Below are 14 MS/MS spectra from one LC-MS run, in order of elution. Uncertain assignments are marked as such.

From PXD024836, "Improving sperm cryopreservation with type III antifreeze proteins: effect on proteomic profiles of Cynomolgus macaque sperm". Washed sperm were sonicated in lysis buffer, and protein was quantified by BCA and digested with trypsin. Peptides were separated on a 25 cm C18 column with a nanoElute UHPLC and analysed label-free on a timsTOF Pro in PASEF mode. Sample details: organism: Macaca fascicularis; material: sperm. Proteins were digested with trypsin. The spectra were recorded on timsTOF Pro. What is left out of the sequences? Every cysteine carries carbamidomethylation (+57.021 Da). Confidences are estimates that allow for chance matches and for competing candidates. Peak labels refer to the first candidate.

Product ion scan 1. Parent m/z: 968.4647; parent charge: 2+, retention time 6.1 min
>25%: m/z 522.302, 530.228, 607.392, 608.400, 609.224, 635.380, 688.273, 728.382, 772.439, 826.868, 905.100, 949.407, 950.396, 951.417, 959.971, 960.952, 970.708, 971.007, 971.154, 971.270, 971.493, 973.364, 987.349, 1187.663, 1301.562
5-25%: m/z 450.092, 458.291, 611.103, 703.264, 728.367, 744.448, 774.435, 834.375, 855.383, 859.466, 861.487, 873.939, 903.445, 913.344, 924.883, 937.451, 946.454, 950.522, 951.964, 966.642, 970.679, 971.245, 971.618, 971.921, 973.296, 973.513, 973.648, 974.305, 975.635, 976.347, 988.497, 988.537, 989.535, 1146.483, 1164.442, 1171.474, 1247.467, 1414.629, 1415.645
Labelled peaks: 949.41 (y8), 1301.56 (y11 +HSQ), 1414.63 (y12 +L), 826.87 (y14++ +TH), 855.38 (y15++ +G), 522.30 (b5), 635.38 (b6 +L), 772.44 (b7 +H), 859.47 (b8 +S), 530.23 (y9-H2O++), 1146.48 (y10-H2O), 744.45 (a7), 959.97 (prec-NH3++)
Best match: LLGTHLHSQPSCSQQSR
Match confidence: highly likely
Formula: C79H130N28O27S; Residues the ladder does not order: T4-H5, P10-R17

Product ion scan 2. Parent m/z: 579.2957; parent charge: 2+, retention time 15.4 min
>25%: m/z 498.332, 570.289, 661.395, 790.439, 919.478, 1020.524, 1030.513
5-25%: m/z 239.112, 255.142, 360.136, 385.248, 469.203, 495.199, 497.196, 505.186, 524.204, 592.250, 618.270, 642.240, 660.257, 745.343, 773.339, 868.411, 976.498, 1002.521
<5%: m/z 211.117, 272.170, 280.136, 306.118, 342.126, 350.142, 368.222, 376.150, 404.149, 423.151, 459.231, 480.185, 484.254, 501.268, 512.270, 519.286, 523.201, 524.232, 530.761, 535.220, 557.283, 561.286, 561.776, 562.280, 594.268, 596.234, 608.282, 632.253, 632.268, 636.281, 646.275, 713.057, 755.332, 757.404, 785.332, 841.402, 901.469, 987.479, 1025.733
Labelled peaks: 272.17 (y2 +PR), 385.25 (y3 +L), 498.33 (y4 +L), 661.40 (y5 +Y), 790.44 (y6 +E), 919.48 (y7 +E), 1020.52 (y8 +T), 239.11 (b2 +HT), 497.20 (b4 +EE), 660.26 (b5 +Y), 773.34 (b6 +L), 255.14 (y2-NH3), 368.22 (y3-NH3), 901.47 (y7-H2O), 1002.52 (y8-H2O), 350.14 (b3-H2O), 642.24 (b5-H2O), 755.33 (b6-H2O), 868.41 (b7-H2O), 211.12 (a2), 469.20 (a4), 745.34 (a6), 570.29 (prec-H2O++), 342.13 (TEE-H2O internal), 360.14 (TEE internal), 523.20 (TEEY internal)
Best match: HTEEYLLPR
Match confidence: almost certain
Formula: C52H80N14O16; Residues the ladder does not order: P8-R9

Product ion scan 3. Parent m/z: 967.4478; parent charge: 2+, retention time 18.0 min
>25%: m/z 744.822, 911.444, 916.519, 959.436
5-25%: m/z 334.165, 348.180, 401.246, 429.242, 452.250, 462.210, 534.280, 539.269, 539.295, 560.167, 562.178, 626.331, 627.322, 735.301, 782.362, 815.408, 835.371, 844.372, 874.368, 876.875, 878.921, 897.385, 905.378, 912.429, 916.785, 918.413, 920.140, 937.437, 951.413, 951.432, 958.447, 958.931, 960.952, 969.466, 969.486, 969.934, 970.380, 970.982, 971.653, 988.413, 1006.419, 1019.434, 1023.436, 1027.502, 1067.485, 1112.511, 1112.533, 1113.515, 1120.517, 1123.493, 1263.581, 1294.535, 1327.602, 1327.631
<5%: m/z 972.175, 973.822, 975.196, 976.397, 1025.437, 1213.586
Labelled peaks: 539.30 (y5), 626.33 (y6 +S), 911.44 (y9 +PTS), 1112.53 (y11 +SN), 1213.59 (y12 +T), 1327.63 (y13 +N), 1120.52 (b10), 835.37 (y16-H2O++), 1006.42 (b9-NH3), 958.45 (prec-H2O++), 958.93 (prec-NH3++)
Best match: VFSLCNTSNPTSSSPAHK
Match confidence: highly likely
Formula: C81H128N24O29S; Residues the ladder does not order: V1-C5, S8-N9, T11-S12, S14-K18

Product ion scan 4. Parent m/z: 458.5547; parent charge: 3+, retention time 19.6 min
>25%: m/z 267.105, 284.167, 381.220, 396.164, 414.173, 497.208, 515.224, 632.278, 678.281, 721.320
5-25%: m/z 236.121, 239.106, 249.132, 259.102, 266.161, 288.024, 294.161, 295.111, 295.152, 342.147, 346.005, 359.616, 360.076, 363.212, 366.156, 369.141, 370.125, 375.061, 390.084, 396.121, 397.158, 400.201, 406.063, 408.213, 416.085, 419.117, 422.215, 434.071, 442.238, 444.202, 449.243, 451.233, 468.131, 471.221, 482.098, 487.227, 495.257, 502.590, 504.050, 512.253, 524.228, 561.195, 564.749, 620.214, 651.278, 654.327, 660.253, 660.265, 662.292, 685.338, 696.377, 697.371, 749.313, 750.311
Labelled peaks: 284.17 (y2 +HK), 381.22 (y3 +P), 512.25 (y4 +M), 696.38 (y6 +AL), 267.11 (b2 +HE), 414.17 (b3 +F), 515.22 (b4 +T), 678.28 (b5 +Y), 749.31 (b6 +A), 363.21 (y3-H2O), 396.16 (b3-H2O), 497.21 (b4-H2O), 660.27 (b5-H2O), 366.16 (b6-H2O++), 487.23 (a4), 721.32 (a6)
Best match: HEFTYALMPHK
Match confidence: almost certain
Formula: C64H92N16O16S; Residues the ladder does not order: H1-E2, H10-K11

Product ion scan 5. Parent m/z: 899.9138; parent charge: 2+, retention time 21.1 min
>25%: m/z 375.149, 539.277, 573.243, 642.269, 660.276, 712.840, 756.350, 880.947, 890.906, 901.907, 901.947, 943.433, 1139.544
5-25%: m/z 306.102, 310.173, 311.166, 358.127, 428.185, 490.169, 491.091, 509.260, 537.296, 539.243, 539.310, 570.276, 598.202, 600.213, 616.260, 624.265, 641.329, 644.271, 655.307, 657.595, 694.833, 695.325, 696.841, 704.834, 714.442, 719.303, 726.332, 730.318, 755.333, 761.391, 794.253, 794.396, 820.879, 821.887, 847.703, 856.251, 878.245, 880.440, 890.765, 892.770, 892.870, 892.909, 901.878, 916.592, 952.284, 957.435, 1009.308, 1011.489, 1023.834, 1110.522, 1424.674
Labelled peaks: 539.28 (y5), 943.43 (y9), 1139.54 (y11 +PV), 570.28 (y11++), 1424.67 (y14 +PTS), 712.84 (y14++), 756.35 (y15++ +S), 820.88 (y16++ +E), 375.15 (b4), 573.24 (b6 +PT), 660.28 (b7 +S), 957.44 (b10 +PVT), 655.31 (y13-H2O++), 642.27 (b7-H2O), 890.91 (prec-H2O++)
Best match: SAESPTSPVTSDTGSTFK
Match confidence: highly likely
Formula: C75H119N19O32; Residues the ladder does not order: S1-A2, P5-T6, P8-V9, S11-T13, G14-K18

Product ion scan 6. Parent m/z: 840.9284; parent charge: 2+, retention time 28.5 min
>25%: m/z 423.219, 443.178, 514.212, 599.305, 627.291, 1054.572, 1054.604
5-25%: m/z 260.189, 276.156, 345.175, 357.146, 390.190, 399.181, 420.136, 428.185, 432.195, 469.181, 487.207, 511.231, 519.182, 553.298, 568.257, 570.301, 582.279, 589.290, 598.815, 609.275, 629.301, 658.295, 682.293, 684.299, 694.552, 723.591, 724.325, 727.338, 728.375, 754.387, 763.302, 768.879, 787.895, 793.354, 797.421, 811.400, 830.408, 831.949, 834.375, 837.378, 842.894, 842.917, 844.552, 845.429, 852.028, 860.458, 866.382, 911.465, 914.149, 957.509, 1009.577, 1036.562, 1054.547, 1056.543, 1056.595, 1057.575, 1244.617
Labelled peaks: 860.46 (y7), 957.51 (y8 +P), 1054.57 (y9 +P), 797.42 (y14++), 443.18 (b4), 514.21 (b5 +A), 627.29 (b6 +I), 1036.56 (y9-H2O), 609.28 (b6-H2O), 831.95 (prec-H2O++)
Best match: SPEEAIPPKEDDILK
Match confidence: highly likely
Formula: C74H121N17O27; Residues the ladder does not order: P2-E4, K9-K15

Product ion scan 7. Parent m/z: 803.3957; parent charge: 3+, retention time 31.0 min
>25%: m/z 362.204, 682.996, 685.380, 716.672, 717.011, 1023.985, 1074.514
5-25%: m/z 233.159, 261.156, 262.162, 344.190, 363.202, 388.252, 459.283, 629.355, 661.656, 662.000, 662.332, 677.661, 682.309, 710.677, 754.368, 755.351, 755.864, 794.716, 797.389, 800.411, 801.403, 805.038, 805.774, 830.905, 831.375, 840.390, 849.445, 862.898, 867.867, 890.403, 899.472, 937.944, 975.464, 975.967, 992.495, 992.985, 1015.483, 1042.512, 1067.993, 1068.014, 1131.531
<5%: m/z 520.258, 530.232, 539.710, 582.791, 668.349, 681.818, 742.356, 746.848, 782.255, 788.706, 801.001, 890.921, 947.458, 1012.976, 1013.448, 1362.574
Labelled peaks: 388.25 (y3 +LQK), 459.28 (y4 +A), 685.38 (y6 +PE), 800.41 (y7 +D), 899.47 (y8 +V), 582.79 (y10++ +QH), 890.40 (y15++), 975.46 (y17++ +GL), 1023.99 (y18++ +P), 683.00 (y18+++), 1074.51 (y19++ +T), 716.67 (y19+++), 754.37 (y20+++ +L), 261.16 (b2 +FL), 362.20 (b3 +T), 629.36 (b6 +PGL), 755.35 (b13++), 1131.53 (b20++), 668.35 (y6-NH3), 831.38 (y14-NH3++), 937.94 (y16-H2O++), 1015.48 (y18-NH3++), 1042.51 (y19-CH4SO++), 344.19 (b3-H2O), 849.45 (b8-H2O), 746.85 (b13-NH3++), 233.16 (a2), 797.39 (prec-H2O+++), 717.01 (y19+++ isotope), 975.97 (y17++ isotope)
Best match: FLTPGLTHTM(+15.99)EQHVDPEALQK
Match confidence: highly likely
Formula: C106H166N28O34S; Residues the ladder does not order: G5-L6, T7-E11, Q12-H13, P16-E17, L19-Q20

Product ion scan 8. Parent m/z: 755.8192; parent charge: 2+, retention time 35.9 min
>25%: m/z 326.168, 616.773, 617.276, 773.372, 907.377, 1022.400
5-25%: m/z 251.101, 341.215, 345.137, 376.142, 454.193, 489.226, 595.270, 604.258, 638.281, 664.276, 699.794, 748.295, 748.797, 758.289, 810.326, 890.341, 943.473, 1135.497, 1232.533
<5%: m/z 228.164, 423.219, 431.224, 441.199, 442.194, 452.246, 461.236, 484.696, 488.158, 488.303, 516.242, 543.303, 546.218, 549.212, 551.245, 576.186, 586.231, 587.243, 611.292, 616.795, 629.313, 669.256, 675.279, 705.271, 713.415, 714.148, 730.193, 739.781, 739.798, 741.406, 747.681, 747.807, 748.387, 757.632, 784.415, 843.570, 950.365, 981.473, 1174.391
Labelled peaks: 551.25 (y4), 638.28 (y5 +S), 810.33 (y7 +GD), 907.38 (y8 +P), 454.19 (y8++), 1022.40 (y9 +D), 1135.50 (y10 +L), 1232.53 (y11 +P), 616.77 (y11++), 376.14 (b3 +YDP), 489.23 (b4 +L), 604.26 (b5 +D), 890.34 (y8-NH3), 251.10 (a2), 461.24 (a4), 326.17 (DPL internal), 423.22 (PLDP internal), 617.28 (y11++ isotope)
Best match: YDPLDPGDSNFDR
Match confidence: almost certain
Formula: C65H91N17O25; Residues the ladder does not order: Y1-D2, G7-D8, N10-R13

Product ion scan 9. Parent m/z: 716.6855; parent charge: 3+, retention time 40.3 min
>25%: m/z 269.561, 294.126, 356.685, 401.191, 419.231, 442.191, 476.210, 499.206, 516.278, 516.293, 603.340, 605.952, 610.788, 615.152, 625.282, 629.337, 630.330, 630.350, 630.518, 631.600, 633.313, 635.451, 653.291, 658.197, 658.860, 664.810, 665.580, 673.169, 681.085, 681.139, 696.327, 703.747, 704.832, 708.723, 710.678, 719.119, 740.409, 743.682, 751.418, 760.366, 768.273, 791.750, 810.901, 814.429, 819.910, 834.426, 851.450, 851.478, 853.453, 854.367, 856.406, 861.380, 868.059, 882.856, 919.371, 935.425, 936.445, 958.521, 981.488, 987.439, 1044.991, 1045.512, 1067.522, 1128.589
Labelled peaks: 603.34 (y5), 851.45 (y7 +TF), 1067.52 (y9 +SE), 740.41 (b6), 419.23 (b7++ +P), 834.43 (y7-NH3), 760.37 (y13-NH3++), 710.68 (prec-H2O+++)
Best match: RNPFPKPDESETFIDSIR
Match confidence: about even

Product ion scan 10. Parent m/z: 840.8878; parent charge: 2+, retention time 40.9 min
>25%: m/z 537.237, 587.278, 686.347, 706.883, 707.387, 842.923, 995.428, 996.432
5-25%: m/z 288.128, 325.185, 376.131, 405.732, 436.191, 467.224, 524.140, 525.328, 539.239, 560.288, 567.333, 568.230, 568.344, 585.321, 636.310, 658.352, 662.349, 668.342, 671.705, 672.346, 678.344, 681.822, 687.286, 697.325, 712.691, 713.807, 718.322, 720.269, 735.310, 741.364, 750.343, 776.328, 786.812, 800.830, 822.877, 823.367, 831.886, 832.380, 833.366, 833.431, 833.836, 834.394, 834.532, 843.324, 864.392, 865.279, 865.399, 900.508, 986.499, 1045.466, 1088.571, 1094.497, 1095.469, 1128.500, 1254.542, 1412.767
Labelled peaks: 436.19 (y3 +CTR), 537.24 (y4 +T), 636.31 (y5 +V), 750.34 (y6 +N), 864.39 (y7 +N), 995.43 (y8 +M), 1094.50 (y9 +V), 587.28 (b5), 686.35 (b6 +V), 1045.47 (b9 +MNN), 539.24 (y9-NH3++), 668.34 (b6-H2O), 658.35 (a6), 831.89 (prec-H2O++), 832.38 (prec-NH3++), 865.40 (y7 isotope), 996.43 (y8 isotope)
Best match: LVVDCVMNNVTCTR
Match confidence: almost certain
Formula: C67H117N21O23S3; Residues the ladder does not order: L1-C5, C12-R14

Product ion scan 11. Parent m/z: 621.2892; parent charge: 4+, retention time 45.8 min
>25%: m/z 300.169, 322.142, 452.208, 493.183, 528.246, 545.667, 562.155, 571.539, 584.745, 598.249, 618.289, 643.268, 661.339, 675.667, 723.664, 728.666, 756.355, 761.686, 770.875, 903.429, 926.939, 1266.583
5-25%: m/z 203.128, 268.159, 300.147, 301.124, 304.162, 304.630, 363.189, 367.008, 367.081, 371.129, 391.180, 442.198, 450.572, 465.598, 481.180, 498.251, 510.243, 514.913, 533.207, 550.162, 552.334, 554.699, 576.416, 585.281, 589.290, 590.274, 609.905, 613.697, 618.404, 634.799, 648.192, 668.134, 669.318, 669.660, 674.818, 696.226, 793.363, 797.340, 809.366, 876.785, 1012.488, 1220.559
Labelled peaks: 304.16 (y2 +ER), 528.25 (y4 +HS), 643.27 (y5 +D), 322.14 (y5++), 756.36 (y6 +L), 903.43 (y7 +F), 452.21 (y7++), 926.94 (y16++), 618.29 (y16+++), 300.15 (b3 +AEV), 510.24 (y4-H2O), 770.88 (y13-NH3++)
Best match: AEVCGIHTGPLEDSLFLDHSER
Match confidence: highly likely
Formula: C106H164N30O37S; Residues the ladder does not order: A1-V3, C4-I6, H7-L15, H19-S20, E21-R22

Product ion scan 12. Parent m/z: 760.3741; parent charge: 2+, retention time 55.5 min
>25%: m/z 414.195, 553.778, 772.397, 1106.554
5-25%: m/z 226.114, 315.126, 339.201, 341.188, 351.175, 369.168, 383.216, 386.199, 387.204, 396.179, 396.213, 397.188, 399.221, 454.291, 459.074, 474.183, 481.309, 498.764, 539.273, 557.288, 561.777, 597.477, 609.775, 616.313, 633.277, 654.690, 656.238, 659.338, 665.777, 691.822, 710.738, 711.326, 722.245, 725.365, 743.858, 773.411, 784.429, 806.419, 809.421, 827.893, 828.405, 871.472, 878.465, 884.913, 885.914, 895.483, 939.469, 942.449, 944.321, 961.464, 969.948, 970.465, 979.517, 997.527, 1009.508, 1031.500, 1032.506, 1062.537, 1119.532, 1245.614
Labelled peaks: 809.42 (y6), 1009.51 (y8 +AE), 1106.55 (y9 +P), 553.78 (y9++), 315.13 (b4), 414.20 (b5 +V), 711.33 (b8 +PAE), 1245.61 (y11-NH3), 396.18 (b5-H2O), 386.20 (a5)
Best match: GEAGVPAEFSIWTR
Match confidence: highly likely
Formula: C69H102N18O21; Residues the ladder does not order: G1-G4, A7-E8, F9-R14
Probable second peptide in the scan: GPAIGIDLGTTYSCVGVFQHGK, 3+, precursor 759.70. Ions: 339.20 (b4), 341.19 (y3), 616.31 (y5), 871.47 (y8), 895.48 (b10), 1031.50 (y9)

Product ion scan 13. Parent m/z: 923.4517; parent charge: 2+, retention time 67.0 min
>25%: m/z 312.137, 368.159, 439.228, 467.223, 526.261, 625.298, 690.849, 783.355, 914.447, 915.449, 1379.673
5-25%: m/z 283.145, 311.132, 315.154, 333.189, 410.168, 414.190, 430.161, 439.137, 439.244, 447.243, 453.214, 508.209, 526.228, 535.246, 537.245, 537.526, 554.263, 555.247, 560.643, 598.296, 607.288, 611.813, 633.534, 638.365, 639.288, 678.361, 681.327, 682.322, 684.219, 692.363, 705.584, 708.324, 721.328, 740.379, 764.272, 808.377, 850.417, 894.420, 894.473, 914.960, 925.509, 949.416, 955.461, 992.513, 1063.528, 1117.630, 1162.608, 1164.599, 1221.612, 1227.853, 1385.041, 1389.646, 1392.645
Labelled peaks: 333.19 (y2 +WK), 992.51 (y8), 1164.60 (y10 +TA), 1221.61 (y11 +G), 1379.67 (y13 +SA), 311.13 (b2 +FY), 368.16 (b3 +G), 467.22 (b4 +V), 554.26 (b5 +S), 625.30 (b6 +A), 682.32 (b7 +G), 783.36 (b8 +T), 607.29 (b6-H2O), 283.15 (a2), 439.23 (a4), 526.26 (a5), 914.45 (prec-H2O++), 914.96 (prec-NH3++)
Best match: FYGVSAGTAVENFGLWK
Match confidence: almost certain
Formula: C88H124N20O24; Residues the ladder does not order: F1-Y2, V10-L15, W16-K17

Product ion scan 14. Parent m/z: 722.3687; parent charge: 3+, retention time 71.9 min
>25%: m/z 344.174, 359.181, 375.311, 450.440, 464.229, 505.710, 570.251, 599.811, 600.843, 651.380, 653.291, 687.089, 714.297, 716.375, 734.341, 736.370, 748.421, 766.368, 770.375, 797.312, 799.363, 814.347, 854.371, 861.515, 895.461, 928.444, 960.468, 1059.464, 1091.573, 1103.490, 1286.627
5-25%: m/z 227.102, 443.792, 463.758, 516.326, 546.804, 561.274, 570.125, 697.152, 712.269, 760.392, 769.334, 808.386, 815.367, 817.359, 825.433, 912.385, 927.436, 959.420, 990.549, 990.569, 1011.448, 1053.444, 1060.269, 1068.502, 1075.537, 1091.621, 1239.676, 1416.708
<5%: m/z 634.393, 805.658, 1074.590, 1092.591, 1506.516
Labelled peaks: 634.39 (y5), 748.42 (y6 +N), 861.52 (y7 +L), 990.57 (y8 +E), 1091.62 (y9 +T), 814.35 (b7), 927.44 (b8 +L), 464.23 (b8++), 766.37 (b13++), 960.47 (b16++ +FLQ), 1074.59 (y9-NH3), 895.46 (y15-NH3++), 716.38 (prec-H2O+++)
Best match: TKEPEDNLFTELNFLQVK
Match confidence: highly likely
Formula: C98H153N23O32; Residues the ladder does not order: T1-N7, F14-Q16, V17-K18